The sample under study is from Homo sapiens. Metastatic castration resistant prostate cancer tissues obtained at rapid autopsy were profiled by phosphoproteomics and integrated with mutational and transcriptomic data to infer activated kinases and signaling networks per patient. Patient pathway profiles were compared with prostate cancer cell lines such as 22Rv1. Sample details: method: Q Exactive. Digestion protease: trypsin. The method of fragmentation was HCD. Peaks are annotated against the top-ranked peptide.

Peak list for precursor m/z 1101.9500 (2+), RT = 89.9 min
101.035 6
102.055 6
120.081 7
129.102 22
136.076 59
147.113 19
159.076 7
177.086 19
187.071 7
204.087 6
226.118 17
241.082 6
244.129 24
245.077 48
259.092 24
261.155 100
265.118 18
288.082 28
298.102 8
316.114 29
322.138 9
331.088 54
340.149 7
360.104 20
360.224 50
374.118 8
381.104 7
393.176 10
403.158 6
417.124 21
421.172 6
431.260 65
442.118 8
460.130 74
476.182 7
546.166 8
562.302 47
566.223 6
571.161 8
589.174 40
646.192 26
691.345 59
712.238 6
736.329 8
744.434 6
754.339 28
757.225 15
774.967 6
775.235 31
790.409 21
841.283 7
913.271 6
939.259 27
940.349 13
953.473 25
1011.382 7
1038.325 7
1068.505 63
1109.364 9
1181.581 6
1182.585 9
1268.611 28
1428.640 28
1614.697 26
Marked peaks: 147.11 (y1 +K), 261.16 (y2 +N), 360.22 (y3 +V), 431.26 (y4 +A), 562.30 (y5 +M), 691.35 (y6 +E), 790.41 (y7 +V), 953.47 (y8 +Y), 1068.51 (y9 +D), 1181.58 (y10 +I), 1268.61 (y11 +S), 1428.64 (y12 +C(+57.02)), 1614.70 (y14 +GE), 101.04 (b1 +(+43.01)-G), 331.09 (b3 +DD), 460.13 (b4 +E), 589.17 (b5 +E), 646.19 (b6 +G), 775.24 (b7 +E), 129.10 (y1-H2O), 244.13 (y2-NH3), 442.12 (b4-H2O), 571.16 (b5-H2O), 757.23 (b7-H2O), 159.08 (EG-CO internal), 187.07 (EG internal), 241.08 (EE-H2O internal), 245.08 (DE internal), 259.09 (EE internal), 298.10 (EEG-H2O internal), 316.11 (EEG internal), 360.10 (DDE internal), 374.12 (DEE internal), 476.18 (C(+57.02)SID internal), 102.06 (E immonium), 136.08 (Y immonium)
Peptide matches:
1) (+43.01)-GDDEEGEC(+57.02)SIDYVEMAVNK (0.99)
Modified residues: carbamylation on the N-terminus and carbamidomethylation on C8
Elemental formula: C88H135N23O39S2
Calculated monoisotopic mass: 2201.8729 Da
Share of listed intensity explained: 77%
Cleavages seen: 17 of 18
Species: Homo sapiens
Measured neutral mass: 2201.885 Da
Residues whose order the peaks leave open: none